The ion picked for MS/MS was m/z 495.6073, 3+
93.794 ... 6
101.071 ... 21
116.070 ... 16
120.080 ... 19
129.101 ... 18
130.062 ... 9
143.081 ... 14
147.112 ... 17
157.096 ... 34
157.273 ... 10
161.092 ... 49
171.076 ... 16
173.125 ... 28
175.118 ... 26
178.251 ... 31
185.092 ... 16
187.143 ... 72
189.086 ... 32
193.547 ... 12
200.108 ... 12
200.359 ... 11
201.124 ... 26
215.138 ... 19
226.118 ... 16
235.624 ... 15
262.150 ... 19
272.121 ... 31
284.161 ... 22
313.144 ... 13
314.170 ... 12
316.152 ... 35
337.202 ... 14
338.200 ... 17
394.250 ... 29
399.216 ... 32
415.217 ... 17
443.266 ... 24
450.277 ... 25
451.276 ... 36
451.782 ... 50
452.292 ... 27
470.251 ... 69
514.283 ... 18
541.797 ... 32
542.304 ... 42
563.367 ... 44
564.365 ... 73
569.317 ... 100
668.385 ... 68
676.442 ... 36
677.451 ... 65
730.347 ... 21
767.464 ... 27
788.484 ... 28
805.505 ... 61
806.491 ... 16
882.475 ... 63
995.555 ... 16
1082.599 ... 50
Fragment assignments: y1 at 175.12 | y2 at 262.15 | y3 at 399.22 | y3²⁺ at 200.11 | y4 at 470.25 | y4²⁺ at 235.62 | y5 at 569.32 | y6 at 668.39 | y7 at 767.46 | y8 at 882.48 | y9 at 995.56 | y10 at 1082.60 | y10²⁺ at 541.80 | b2 at 189.09 | b2-H2O at 171.08 | b3-H2O at 272.12 | a2 at 161.09 | internal DVV at 314.17 | internal SLD at 316.15 | internal SLDV at 415.22
Candidate: TSTISLDVVVAHSR (prob. 0.99)
Error: +0.4 ppm
Intensity explained: 41%
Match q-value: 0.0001
Neutral mass: 1483.800 Da

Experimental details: Recorded for this sample: organism: Saccharomyces cerevisiae. Peptides were generated by digestion with trypsin. Ion dissociation was performed by HCD.